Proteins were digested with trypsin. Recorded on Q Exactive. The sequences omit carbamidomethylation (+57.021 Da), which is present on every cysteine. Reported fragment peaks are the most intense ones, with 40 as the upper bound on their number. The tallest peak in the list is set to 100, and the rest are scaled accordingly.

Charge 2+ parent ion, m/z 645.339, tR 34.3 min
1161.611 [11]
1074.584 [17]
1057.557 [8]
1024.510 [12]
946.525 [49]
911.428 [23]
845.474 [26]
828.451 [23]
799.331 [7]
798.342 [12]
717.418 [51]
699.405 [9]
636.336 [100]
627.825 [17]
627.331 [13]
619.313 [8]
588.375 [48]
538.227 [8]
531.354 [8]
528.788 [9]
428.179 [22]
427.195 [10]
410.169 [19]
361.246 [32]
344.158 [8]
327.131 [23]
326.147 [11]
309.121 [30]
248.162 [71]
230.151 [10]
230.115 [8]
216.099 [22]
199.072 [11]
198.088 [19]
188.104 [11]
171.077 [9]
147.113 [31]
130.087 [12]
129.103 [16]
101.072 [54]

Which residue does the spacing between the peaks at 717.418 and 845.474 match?
The difference is 128.056, which corresponds to glutamine (Q), residue mass 128.059.

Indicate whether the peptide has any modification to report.
No modification to report.

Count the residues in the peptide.
A total of 12 residues.

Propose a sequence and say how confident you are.
  QSQTQEGGIITK: 99%

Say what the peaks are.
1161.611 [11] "y11"
1074.584 [17] "y10"
1057.557 [8] "y10-NH3"
1024.510 [12] "b10-H2O"
946.525 [49] "y9"
911.428 [23] "b9-H2O"
845.474 [26] "y8"
828.451 [23] "y8-NH3"
799.331 [7] "b8-NH3"
798.342 [12] "b8-H2O"
717.418 [51] "y7"
699.405 [9] "y7-H2O"
636.336 [100] "p-H2O 2+"
627.825 [17] "?"
627.331 [13] "?"
619.313 [8] "?"
588.375 [48] "y6"
538.227 [8] "?"
531.354 [8] "y5"
528.788 [9] "y10-H2O 2+"
428.179 [22] "b4-NH3"
427.195 [10] "b4-H2O"
410.169 [19] "?"
361.246 [32] "y3"
344.158 [8] "b3"
327.131 [23] "b3-NH3"
326.147 [11] "b3-H2O"
309.121 [30] "?"
248.162 [71] "y2"
230.151 [10] "y2-H2O"
230.115 [8] "internal QT"
216.099 [22] "b2"
199.072 [11] "b2-NH3"
198.088 [19] "b2-H2O"
188.104 [11] "a2"
171.077 [9] "?"
147.113 [31] "y1"
130.087 [12] "y1-NH3"
129.103 [16] "y1-H2O"
101.072 [54] "a1"

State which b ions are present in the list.
b2 and b3.

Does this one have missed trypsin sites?
No.

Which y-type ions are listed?
y1, y2, y3, y5, y6, y7, y8, y9, y10 and y11.

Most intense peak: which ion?
The m/z 636.336 peak is p-H2O 2+, meaning the whole peptide after loss of water.